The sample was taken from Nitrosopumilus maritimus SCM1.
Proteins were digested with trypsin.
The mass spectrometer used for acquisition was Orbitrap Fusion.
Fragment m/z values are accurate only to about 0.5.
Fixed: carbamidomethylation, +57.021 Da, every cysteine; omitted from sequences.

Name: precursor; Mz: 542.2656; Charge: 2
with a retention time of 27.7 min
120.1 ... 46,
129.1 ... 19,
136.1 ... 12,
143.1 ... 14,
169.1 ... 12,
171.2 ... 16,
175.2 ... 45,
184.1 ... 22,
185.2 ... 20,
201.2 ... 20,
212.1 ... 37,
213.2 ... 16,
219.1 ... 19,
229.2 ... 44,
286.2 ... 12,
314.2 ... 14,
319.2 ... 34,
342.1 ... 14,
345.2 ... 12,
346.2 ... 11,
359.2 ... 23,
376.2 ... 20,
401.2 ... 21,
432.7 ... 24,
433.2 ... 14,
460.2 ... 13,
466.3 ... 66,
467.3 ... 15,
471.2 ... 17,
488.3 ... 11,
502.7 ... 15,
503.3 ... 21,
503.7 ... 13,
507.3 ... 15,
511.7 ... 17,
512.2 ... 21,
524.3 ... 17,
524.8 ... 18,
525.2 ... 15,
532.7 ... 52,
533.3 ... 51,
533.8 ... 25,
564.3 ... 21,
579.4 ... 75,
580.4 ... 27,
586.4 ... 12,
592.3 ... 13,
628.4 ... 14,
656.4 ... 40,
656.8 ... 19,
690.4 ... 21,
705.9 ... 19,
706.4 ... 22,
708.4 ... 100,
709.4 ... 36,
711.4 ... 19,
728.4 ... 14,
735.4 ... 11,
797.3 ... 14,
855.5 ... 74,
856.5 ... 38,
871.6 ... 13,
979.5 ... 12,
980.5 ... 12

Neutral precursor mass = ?
It is 1082.517 Da, since (m/z − 1.00728) × 2 gives that value.

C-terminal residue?
It is arginine (R).

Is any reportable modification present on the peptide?
No modifications to list.

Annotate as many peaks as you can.
175.2  y1
319.2  y3
466.3  y4
579.4  y5
708.4  y6
855.5  y7
229.2  b2
376.2  b3
690.4  y6-H2O
212.1  b2-NH3
359.2  b3-NH3
488.3  b4-NH3
201.2  a2
533.3  precursor-H2O^2+
120.1  imm(F)
467.3  y4 isotope
580.4  y5 isotope
709.4  y6 isotope
856.5  y7 isotope

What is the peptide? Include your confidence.
1) NNFELFSGR [firm]